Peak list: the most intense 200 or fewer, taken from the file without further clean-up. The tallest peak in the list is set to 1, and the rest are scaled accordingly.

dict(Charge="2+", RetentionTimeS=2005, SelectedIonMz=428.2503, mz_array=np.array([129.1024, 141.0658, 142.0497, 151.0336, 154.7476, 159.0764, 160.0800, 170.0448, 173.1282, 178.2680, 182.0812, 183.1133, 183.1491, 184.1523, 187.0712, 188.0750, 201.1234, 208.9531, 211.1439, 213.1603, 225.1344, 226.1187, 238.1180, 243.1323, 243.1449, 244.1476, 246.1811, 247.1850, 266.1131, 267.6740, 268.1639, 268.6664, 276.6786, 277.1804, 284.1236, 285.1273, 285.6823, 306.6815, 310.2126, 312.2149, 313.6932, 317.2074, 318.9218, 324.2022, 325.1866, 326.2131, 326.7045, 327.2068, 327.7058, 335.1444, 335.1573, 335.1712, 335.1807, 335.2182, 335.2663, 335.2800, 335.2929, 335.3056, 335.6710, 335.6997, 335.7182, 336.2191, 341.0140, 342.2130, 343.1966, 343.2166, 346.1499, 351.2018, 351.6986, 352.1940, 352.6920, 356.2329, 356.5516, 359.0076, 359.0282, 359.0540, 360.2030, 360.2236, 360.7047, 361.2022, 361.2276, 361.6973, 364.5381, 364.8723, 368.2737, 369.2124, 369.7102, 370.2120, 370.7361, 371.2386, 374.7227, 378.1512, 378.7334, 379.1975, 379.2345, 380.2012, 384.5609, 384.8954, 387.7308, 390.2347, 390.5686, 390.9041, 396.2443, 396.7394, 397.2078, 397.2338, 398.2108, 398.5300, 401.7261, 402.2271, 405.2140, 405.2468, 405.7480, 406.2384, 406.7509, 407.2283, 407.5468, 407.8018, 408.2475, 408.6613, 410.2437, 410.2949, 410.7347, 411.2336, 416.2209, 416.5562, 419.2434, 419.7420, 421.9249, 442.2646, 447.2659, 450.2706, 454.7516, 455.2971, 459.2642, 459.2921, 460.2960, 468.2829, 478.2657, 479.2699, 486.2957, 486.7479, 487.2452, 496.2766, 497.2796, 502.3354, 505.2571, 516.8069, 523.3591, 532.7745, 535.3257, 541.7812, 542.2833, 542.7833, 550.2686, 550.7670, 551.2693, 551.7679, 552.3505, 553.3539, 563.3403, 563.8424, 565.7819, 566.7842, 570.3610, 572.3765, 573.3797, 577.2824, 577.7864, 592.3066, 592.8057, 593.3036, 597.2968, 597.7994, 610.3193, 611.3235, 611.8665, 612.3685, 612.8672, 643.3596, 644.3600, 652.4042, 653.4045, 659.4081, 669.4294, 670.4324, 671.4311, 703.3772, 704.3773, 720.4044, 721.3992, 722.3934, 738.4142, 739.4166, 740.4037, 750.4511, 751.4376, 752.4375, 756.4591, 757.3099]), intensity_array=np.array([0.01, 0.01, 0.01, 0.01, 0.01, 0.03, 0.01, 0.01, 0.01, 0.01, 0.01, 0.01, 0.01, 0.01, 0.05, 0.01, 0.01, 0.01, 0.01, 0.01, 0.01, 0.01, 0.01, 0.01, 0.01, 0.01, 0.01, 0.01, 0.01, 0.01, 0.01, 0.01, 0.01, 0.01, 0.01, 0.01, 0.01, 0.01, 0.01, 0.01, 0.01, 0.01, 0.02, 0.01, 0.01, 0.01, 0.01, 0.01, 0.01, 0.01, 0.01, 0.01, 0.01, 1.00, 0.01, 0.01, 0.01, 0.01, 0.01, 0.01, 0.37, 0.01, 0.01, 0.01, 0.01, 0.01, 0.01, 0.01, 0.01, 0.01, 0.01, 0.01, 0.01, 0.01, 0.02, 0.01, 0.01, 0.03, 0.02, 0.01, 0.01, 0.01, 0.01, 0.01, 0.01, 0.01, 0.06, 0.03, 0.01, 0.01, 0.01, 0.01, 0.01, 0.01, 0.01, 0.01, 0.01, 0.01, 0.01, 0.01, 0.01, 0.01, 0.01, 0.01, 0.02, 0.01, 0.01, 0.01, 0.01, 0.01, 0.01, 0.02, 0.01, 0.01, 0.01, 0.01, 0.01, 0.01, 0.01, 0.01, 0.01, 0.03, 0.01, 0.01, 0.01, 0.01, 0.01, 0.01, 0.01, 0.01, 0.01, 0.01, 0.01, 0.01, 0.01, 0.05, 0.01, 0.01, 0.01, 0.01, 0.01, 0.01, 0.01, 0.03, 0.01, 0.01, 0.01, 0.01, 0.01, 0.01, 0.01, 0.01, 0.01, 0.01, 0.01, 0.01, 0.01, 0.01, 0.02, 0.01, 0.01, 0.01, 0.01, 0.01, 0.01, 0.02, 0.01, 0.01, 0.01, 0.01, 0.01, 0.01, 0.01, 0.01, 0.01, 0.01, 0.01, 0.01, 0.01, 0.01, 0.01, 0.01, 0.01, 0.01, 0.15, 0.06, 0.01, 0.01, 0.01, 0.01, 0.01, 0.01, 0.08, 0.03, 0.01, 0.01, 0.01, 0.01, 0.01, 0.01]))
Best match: DAPIVNKV
Confidence in the match: very high
Theoretical neutral mass: 854.4862 Da | Error: -0.1 ppm | Protein: Fibronectin (FN1, P02751)
Peak identities: 335.2182 y6²⁺, 669.4294 y6, 738.4142 b7, 369.7102 b7²⁺, 670.4324 y6+i, 187.0712 b2, 459.2921 y4, 739.4166 b7+i, 159.0764 a2, 360.2236 y3, 496.2766 b5, 370.2120 b7²⁺+i, 572.3765 y5, 397.2078 b4, 552.3505 internal PIVNK, 360.7047 b7-H2O²⁺, 610.3193 b6, 326.7045 y6-NH3²⁺, 720.4044 b7-H2O, 460.2960 y4+i, 284.1236 b3, 246.1811 y2, 243.1449 internal NK, 369.2124 a4, 211.1439 internal PI, 183.1491 internal PI-CO, 478.2657 b5-H2O, 573.3797 y5+i, 497.2796 b5+i, 379.1975 b4-H2O, 553.3539 internal PIVNK+i, 342.2130 y3-H2O, 419.2434 prec-H2O²⁺, 266.1131 b3-H2O, 370.7361 y7²⁺, 592.3066 b6-H2O, 611.3235 b6+i, 398.2108 b4+i, 361.2276 y3+i, 327.2068 y6-NH3²⁺+i, 419.7420 prec-H2O²⁺+i, 188.0750 b2+i, 371.2386 y7²⁺+i, 652.4042 y6-NH3, 479.2699 b5-H2O+i, 442.2646 y4-NH3, 468.2829 a5, 160.0800 a2+i, 310.2126 internal PIV, 455.2971 internal IVNK, 343.1966 y3-NH3, 247.1850 y2+i, 343.2166 y3-H2O+i, 671.4311 y6+2i, 327.7058 y6-NH3²⁺+2i, 380.2012 b4-H2O+i, 653.4045 y6-NH3+i, 285.1273 b3+i, 213.1603 internal IV, 184.1523 internal PI-CO+i, 244.1476 internal NK+i

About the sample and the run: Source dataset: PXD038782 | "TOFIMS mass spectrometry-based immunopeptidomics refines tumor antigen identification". The sample was taken from Homo sapiens. Experimental condition: extract: HLA ligand immunoaffinity purification; method: Orbitrap Fusion Lumos DDA. The peptides under study were measured in the absence of a protease digestion step. MS2 fragmentation method: CID.